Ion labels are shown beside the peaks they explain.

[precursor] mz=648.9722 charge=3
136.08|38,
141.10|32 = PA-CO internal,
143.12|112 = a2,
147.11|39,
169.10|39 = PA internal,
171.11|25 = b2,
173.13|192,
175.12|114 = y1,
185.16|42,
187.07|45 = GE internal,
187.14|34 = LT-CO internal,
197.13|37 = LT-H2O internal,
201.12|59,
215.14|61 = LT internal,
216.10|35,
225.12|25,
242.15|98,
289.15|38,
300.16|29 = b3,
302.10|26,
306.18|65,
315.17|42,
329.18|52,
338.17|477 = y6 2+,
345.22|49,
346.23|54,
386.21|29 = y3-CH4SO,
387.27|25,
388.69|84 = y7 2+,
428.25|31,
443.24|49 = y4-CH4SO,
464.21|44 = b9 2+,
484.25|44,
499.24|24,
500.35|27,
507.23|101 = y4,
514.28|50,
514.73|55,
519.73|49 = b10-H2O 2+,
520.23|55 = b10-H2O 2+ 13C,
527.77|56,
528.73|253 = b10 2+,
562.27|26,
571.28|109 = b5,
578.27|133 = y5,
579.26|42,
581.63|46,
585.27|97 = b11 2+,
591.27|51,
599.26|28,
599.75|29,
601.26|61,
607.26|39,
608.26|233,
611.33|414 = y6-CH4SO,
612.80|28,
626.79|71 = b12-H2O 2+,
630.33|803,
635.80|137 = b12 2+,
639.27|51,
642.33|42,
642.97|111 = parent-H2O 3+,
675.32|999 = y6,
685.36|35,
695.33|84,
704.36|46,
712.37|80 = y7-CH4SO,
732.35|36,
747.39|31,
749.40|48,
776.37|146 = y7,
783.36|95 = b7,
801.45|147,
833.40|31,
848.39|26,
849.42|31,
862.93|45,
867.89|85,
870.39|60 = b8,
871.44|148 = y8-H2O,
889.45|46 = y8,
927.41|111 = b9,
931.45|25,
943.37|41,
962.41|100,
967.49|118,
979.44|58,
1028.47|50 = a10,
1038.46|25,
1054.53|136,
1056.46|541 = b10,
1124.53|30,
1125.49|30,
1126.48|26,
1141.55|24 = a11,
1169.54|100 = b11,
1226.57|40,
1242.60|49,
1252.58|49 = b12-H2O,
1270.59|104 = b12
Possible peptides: {"LGERDPDSGELTPAGM[+15.9949]QR": 0.99}
Modified residues: oxidation on M16; Theoretical neutral mass: 1943.9007 Da; Precursor error: -3.0 ppm; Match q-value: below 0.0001; Residues whose order the peaks leave open: L1-G2, R4-D5, P6-D7, G15-Q17

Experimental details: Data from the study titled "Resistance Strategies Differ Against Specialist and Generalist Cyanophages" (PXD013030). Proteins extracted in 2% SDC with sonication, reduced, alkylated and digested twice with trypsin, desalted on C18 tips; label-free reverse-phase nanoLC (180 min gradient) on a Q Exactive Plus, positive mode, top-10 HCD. Recorded for this sample: organism: Synechococcus; treatment: cyanophage infection. The digesting enzyme was trypsin. For these spectra the fragmentation method was HCD.